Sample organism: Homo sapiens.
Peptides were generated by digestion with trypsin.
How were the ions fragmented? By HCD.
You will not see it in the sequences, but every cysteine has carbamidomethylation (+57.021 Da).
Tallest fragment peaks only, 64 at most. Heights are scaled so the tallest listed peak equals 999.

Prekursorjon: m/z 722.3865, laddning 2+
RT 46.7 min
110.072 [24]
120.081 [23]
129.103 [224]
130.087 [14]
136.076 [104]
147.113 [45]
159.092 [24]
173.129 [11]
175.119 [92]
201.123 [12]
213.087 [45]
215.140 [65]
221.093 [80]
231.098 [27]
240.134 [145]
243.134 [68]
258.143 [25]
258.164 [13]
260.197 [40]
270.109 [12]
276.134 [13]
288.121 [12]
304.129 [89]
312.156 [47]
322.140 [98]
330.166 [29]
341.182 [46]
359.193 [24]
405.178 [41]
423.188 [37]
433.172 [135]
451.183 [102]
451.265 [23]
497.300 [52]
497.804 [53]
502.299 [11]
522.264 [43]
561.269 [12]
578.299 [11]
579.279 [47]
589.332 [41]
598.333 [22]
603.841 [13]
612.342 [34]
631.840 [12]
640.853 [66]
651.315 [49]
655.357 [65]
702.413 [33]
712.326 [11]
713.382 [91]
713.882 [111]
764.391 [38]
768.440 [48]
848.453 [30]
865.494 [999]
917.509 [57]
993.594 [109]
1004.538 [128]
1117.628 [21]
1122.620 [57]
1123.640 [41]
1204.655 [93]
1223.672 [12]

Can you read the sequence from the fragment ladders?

The 2+ precursor at m/z 722.3865 corresponds to a neutral mass of 1442.758 Da.

Reading the y ions from the C-terminus, with water plus a proton (19.018) as the start:
y1 175.119: +156.101 = R
y3 451.265: +276.146 = a gap that could be L/I + Y
y4 598.333: +147.068 = F
y5 655.357: +57.024 = G
y6 768.440: +113.083 = L/I
y7 865.494: +97.054 = P
y8 993.594: +128.100 = K
y9 1122.620: +129.026 = E
y10 1223.672: +101.052 = T
Final y -> MH+: 220.09 = a gap that could be G + Y

Starting from a proton (1.007), the b series reads from the N-terminus:
b2 221.093: +220.086 = a gap that could be G + Y
b3 322.140: +101.047 = T
b4 451.183: +129.043 = E
b5 579.279: +128.096 = K

These steps get as far as <gap 220.086>TEKPLGF<gap 276.146>R, leaving the gaps open. Each L may be isoleucine.

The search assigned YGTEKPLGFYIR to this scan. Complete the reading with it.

The gap of 220.086 is YG, calculated 220.085.
The gap of 276.146 is YI, calculated 276.147.
Peptide mass: 1442.756 Da (calculated).

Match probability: 0.99
Ion assignments:
175.119,y1
451.265,y3
598.333,y4
655.357,y5
768.440,y6
865.494,y7
993.594,y8
497.300,y8^2
1122.620,y9
1223.672,y10
612.342,y10^2
640.853,y11^2
221.093,b2
322.140,b3
451.183,b4
579.279,b5
631.840,y11-H2O^2
304.129,b3-H2O
433.172,b4-H2O
561.269,b5-H2O
423.188,a4
713.382,p-H2O^2
713.882,p-NH3^2
213.087,int TE-H2O
231.098,int TE
240.134,int EK-H2O
258.143,int EK
270.109,int GTE-H2O
288.121,int GTE
341.182,int TEK-H2O
359.193,int TEK
578.299,int PLGFY
120.081,imm. F
136.076,imm. Y
497.804,y8^2 isotope